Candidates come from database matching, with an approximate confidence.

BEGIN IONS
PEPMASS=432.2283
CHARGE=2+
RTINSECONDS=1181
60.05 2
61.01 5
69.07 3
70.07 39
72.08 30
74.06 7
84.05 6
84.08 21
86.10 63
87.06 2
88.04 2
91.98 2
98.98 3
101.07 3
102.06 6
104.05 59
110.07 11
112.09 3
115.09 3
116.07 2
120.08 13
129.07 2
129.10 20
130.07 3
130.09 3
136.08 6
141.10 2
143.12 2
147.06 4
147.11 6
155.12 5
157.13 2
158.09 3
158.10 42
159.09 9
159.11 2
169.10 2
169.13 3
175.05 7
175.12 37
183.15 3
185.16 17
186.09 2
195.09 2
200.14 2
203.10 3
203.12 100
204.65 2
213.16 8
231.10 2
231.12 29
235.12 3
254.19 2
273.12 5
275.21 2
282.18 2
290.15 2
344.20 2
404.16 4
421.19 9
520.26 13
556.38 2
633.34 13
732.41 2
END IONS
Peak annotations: y1 175.12 | y2 290.15 | y3 421.19 | y4 520.26 | y5 633.34 | y6 732.41 | b2 231.12 | b3 344.20 | y1-NH3 158.09 | y2-NH3 273.12 | y3-NH3 404.16 | a2 203.12 | internal VI-CO 185.16 | internal VI 213.16 | immonium V 72.08 | immonium L/I 86.10 | immonium D 88.04 | immonium M 104.05 | immonium R-NH3 112.09
Best hit: MVIVMDR
Confidence: almost certain
Mods: none
Formula: C36H66N10O10S2
Monoisotopic mass: 862.4405 Da
Peptide ends: one end was not made by the enzyme
Order not shown by the fragments: none

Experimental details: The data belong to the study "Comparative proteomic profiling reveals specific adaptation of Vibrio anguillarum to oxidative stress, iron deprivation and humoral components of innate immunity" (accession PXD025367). Cultures in LB with 2% salt (LBs20) at 25°C harvested at several OD600 values or grown in M9va with salmon serum; pellet and secretome separated, bead homogenization, TCA precipitation, trypsin digestion, nanoLC-MS/MS on Ultimate 3000 with Q Exactive. Sample conditions: organism: Vibrio anguillarum. enzyme=trypsin. The measurements used Q Exactive as the mass spectrometer and HCD for fragmentation.